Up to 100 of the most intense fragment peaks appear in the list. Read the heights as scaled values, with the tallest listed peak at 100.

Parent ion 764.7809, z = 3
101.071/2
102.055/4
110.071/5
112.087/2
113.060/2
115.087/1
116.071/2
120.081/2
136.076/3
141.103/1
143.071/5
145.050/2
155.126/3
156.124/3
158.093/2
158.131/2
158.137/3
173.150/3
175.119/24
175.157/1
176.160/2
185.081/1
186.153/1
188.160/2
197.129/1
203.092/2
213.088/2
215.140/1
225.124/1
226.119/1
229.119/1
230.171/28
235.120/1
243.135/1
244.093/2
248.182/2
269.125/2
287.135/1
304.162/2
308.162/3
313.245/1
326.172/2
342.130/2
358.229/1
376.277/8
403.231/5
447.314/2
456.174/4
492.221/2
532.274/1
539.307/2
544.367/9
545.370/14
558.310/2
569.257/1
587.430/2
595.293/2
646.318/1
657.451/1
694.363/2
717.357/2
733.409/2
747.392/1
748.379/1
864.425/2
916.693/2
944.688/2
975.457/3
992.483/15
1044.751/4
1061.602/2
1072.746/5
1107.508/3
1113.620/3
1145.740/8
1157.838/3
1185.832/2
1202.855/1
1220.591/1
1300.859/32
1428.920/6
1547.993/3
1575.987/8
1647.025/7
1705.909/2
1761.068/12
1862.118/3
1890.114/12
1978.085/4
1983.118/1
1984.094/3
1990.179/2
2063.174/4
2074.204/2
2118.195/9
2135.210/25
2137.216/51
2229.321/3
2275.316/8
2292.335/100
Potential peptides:
1. [+229.1629]-K[+229.1629]K[+229.1629]QIDQFANEVER (confidence 0.99)
Elemental formula: C93[13C]12H173N24[15N]3O29
Error: +0.1 ppm
Intensity explained: 55%
Cleavages seen: 12 of 12
Protein match: Dehydrogenase/reductase SDR family member 6 (BDH2, Q9BUT1)
Organism: Homo sapiens
Observed mass: 2291.321 Da
Order not fixed by the main ion series: none
Fragment annotation: 2292.335 -> parent | 1300.859 -> b5 | 230.171 -> tag ion | 175.119 -> y1 | 992.483 -> y8 | 1761.068 -> b9 | 1890.114 -> b10 | 1575.987 -> b7 | 1647.025 -> b8 | 1428.920 -> b6 | 403.231 -> y3 | 1072.746 -> b3 | 1044.751 -> a3 | 102.055 -> Imm-E | 1862.118 -> a10 | 1157.838 -> a4 | 1547.993 -> a7 | 975.457 -> y8-NH3 | 1107.508 -> y9 | 112.087 -> Imm-R-NH3 | 944.688 -> b2 | 158.093 -> y1-NH3 | 587.430 -> b1 | 864.425 -> y7 | 717.357 -> y6 | 916.693 -> a2 | 1185.832 -> b4 | 120.081 -> Imm-F | 1705.909 -> y12 | 304.162 -> y2 | 101.071 -> Imm-Q | 1220.591 -> y10 | 646.318 -> y5 | 287.135 -> y2-NH3 | 532.274 -> y4

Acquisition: Derived from Homo sapiens. Sample conditions: strain: iPSC line with NKX2-1 GFP and SFTPC tdTomato reporters; material: iPSC-derived alveolar epithelial type 2 cells; genotype: doxycycline-inducible KRAS G12D in AAVS1; extract: whole proteome; tmt mix: doxycycline vs vehicle. Digestion of the proteins employed trypsin. Measurements were performed with Q Exactive HF-X as the instrument. The software merged each recognised isotope cluster into one peak at charge 1.